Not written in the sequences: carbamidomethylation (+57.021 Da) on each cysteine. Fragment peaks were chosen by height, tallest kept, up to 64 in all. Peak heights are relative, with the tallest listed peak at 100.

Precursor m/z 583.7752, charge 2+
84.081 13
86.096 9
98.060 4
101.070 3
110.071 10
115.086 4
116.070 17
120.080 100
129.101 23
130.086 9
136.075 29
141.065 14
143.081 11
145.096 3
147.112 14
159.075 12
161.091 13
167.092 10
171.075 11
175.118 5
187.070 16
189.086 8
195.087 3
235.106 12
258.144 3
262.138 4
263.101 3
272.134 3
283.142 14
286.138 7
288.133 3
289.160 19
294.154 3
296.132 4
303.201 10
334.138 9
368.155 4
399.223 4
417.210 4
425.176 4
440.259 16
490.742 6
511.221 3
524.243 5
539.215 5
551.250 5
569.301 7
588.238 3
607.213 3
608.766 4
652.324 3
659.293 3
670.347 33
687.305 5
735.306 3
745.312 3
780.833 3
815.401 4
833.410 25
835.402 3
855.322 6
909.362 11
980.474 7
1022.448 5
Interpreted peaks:
147.112  y1
303.201  y3
440.259  y4
569.301  y5
670.347  y6
833.410  y7
417.210  y7²⁺
980.474  y8
490.742  y8²⁺
187.070  b2
334.138  b3
129.101  y1-H2O
130.086  y1-NH3
815.401  y7-H2O
159.075  a2
167.092  int HG-CO
195.087  int HG
235.106  int DF-CO
263.101  int DF
294.154  int HGV
368.155  int TEH
425.176  int TEHG
84.081  Imm-K-NH3
110.071  Imm-H
120.080  Imm-F
136.075  Imm-Y
ID: ADFYTEHGVK (very strong)
Chemical formula: C53H75N13O17 | Theoretical neutral mass: 1165.5404 Da | Explained intensity: 62% | Backbone bonds with an ion: 7 of 9 | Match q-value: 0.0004 | From protein: Multifunctional protein CAD (CAD, P27708) | Protein positions: 1349-1358 | Protein's organism: Homo sapiens | Measured neutral mass: 1165.536 Da | Cleavage: one end was not made by the enzyme | Order not shown by the fragments: A1-D2, G8-V9

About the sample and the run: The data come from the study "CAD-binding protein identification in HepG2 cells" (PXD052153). The sample was taken from Homo sapiens. Recorded for this sample: strain: HepG2; material: cell lysate; genotype: stable expression of FLAG-tagged CAD; treatment: pull-down with bait FLAG-CAD; extract: anti-FLAG M2 affinity purification, on-bead tryptic digest. Proteolytic enzyme: trypsin. Mass spectrometer Q Exactive, fragmentation HCD.